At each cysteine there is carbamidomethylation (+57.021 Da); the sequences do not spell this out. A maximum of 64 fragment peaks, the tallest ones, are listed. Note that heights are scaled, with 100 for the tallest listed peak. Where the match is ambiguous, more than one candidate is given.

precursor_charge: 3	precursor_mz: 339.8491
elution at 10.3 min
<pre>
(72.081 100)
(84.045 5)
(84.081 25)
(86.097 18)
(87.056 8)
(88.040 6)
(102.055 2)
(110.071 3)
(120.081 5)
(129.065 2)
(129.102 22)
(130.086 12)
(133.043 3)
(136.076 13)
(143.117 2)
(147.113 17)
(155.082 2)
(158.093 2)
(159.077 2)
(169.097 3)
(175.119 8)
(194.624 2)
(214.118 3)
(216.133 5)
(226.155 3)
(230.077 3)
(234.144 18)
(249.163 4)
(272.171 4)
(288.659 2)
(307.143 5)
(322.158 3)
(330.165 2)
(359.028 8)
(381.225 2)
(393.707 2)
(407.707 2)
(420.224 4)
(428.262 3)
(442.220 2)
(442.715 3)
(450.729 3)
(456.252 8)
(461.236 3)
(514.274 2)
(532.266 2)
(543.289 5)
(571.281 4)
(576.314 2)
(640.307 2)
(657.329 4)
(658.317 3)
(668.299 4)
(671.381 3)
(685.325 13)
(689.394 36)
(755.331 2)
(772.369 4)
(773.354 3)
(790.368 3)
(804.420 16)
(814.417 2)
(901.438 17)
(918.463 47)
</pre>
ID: VNDLRGESK (99%)
Theoretical neutral mass: 1016.5251 Da | Precursor error: +0.4 ppm | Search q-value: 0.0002 | Residues whose order the peaks leave open: R5-E7
Identified fragments: y1 (147.113) | y2 (234.144) | y5 (576.314) | y5++ (288.659) | y6 (689.394) | y7 (804.420) | y8 (918.463) | b2 (214.118) | y1-H2O (129.102) | y1-NH3 (130.086) | y2-H2O (216.133) | y6-H2O (671.381) | y7-H2O++ (393.707) | y8-NH3 (901.438) | y8-H2O++ (450.729) | internal ND (230.077) | internal LRGE (456.252) | V immonium (72.081) | E-H2O immonium (84.045) | K-NH3 immonium (84.081) | L/I immonium (86.097) | N immonium (87.056) | D immonium (88.040) | E immonium (102.055)

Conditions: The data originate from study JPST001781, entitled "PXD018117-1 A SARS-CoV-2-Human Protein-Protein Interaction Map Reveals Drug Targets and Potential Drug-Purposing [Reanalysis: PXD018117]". The sample was digested using trypsin. Measured on Q Exactive Plus.